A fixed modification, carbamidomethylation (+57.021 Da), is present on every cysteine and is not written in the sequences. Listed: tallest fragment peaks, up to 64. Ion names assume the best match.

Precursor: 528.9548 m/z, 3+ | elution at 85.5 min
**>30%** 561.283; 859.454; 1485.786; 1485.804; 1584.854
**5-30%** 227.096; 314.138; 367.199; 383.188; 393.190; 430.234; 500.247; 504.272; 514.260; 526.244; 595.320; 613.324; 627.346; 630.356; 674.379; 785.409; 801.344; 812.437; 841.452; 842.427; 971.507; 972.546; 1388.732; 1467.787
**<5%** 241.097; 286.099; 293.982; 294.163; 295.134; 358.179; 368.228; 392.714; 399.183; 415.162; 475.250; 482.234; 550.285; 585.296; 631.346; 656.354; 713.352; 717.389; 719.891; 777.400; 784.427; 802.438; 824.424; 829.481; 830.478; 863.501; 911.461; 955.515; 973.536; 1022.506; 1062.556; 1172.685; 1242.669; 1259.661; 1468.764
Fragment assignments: internal-PES 314.138, y3 367.199, y8²⁺ 430.234, b5-H2O 482.234, b5 500.247, internal-PESSI 514.260, y5 561.283, b6-H2O 595.320, b6 613.324, y12²⁺ 630.356, y7-NH3 785.409, y7 802.438, y8-NH3 842.427, y8 859.454, y9-NH3 955.515, y9 972.546, y12-NH3 1242.669, y13 1388.732, y14-H2O 1467.787, y14-NH3 1468.764, y14 1485.786, parent 1584.854
Best hit: VPESSILGQLGHGYK (near certain)
Mods: none; Elemental formula: C71H113N19O22; Error: +7.4 ppm; Explained intensity: 63%; Bond coverage: 9 of 14; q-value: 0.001; Order taken from the database: Q9-L10, G11-H12, G13-K15

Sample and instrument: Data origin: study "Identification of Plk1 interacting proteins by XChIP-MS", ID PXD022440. Origin (species): Xenopus laevis. Conditions of this sample: material: chromatin immunoprecipitate from sperm nuclei replicated in egg extract; extract: formaldehyde cross-linked chromatin immunoprecipitation, in-gel tryptic digest. Protease: trypsin. Spectra were acquired on TripleTOF 4600.